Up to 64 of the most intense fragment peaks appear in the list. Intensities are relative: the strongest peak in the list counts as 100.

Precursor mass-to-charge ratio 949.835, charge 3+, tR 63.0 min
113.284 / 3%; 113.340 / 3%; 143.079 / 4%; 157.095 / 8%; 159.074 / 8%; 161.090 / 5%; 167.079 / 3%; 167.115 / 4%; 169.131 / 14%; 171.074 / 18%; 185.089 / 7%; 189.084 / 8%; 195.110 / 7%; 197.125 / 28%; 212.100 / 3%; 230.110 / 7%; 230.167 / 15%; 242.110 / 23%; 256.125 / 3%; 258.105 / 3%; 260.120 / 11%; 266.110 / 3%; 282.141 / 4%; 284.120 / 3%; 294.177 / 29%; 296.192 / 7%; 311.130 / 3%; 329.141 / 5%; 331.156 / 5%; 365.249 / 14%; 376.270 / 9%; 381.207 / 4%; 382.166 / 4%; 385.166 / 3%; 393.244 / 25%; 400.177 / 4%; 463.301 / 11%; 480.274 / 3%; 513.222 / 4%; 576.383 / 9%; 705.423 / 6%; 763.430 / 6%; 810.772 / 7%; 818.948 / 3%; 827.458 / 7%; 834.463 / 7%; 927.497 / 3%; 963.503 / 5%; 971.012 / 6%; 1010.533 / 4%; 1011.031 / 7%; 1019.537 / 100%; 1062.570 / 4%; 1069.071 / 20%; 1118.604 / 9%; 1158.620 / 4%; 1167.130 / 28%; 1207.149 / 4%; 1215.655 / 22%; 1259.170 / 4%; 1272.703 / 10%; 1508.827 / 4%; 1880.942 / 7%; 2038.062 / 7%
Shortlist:
1. TSAASPPVVPSAEQPRPIVEEELSK(tmt) (0.99)
Elemental formula: C122[13C]4H208N31[15N]O42
Calculated monoisotopic mass: 2846.5228 Da
Matched intensity: 93%
Bond coverage: 20 of 24
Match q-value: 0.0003
Species: Mus musculus
Neutral mass: 2846.483 Da
Residues the ladder does not order: T1-S2, A12-E13, P15-R16, P17-I18
Assigned peaks:
113.284 / 3% [unknown]; 113.340 / 3% [unknown]; 143.079 / 4% [int AA]; 157.095 / 8% [int SP-CO]; 159.074 / 8% [int SA]; 161.090 / 5% [a2]; 167.079 / 3% [int SP-H2O]; 167.115 / 4% [int PP-CO]; 169.131 / 14% [int PV-CO]; 171.074 / 18% [b2-H2O]; 185.089 / 7% [int SP]; 189.084 / 8% [b2]; 195.110 / 7% [int PP]; 197.125 / 28% [int PV]; 212.100 / 3% [int SAA-H2O]; 230.110 / 7% [int SAA]; 230.167 / 15% [tag ion]; 242.110 / 23% [b3-H2O]; 256.125 / 3% [int ASP]; 258.105 / 3% [int EQ]; 260.120 / 11% [b3]; 266.110 / 3% [unknown]; 282.141 / 4% [int SPP]; 284.120 / 3% [unknown]; 294.177 / 29% [int PPV]; 296.192 / 7% [int PVV]; 311.130 / 3% [int AEQ-H2O]; 329.141 / 5% [int AEQ]; 331.156 / 5% [b4]; 365.249 / 14% [unknown]; 376.270 / 9% [y1]; 381.207 / 4% [int SPPV]; 382.166 / 4% [unknown]; 385.166 / 3% [int PSAE]; 393.244 / 25% [int PPVV]; 400.177 / 4% [b5-H2O]; 463.301 / 11% [y2]; 480.274 / 3% [int PVVPS]; 513.222 / 4% [int PSAEQ]; 576.383 / 9% [y3]; 705.423 / 6% [y4]; 763.430 / 6% [y11^2+]; 810.772 / 7% [unknown]; 818.948 / 3% [y12-NH3^2+]; 827.458 / 7% [y12^2+]; 834.463 / 7% [y5]; 927.497 / 3% [y14^2+]; 963.503 / 5% [y6]; 971.012 / 6% [y15^2+]; 1010.533 / 4% [y16-H2O^2+]; 1011.031 / 7% [y16-NH3^2+]; 1019.537 / 100% [y16^2+]; 1062.570 / 4% [y7]; 1069.071 / 20% [y17^2+]; 1118.604 / 9% [y18^2+]; 1158.620 / 4% [y19-NH3^2+]; 1167.130 / 28% [y19^2+]; 1207.149 / 4% [y20-NH3^2+]; 1215.655 / 22% [y20^2+]; 1259.170 / 4% [y21^2+]; 1272.703 / 10% [y9]; 1508.827 / 4% [y11-NH3]; 1880.942 / 7% [unknown]; 2038.062 / 7% [y16]

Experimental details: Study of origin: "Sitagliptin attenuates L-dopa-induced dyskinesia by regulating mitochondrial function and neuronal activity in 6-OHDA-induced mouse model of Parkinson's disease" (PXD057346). Biological source: Mus musculus. Striatal proteins digested on S-Trap with trypsin/LysC, TMT 11-plex labelled, pooled, high-pH reversed-phase fractionated into 24 fractions; nanoLC on C18 with Orbitrap Exploris 240 plus FAIMS Pro (CV -45/-60), HCD MS/MS. Sample details: run type: fraction series; material: striatum; mixed conditions: vehicle + L-dopa and sitagliptin + L-dopa; fraction: fraction 01. The proteins underwent trypsin digestion. MS/MS on Orbitrap Exploris 240, fragmentation by HCD.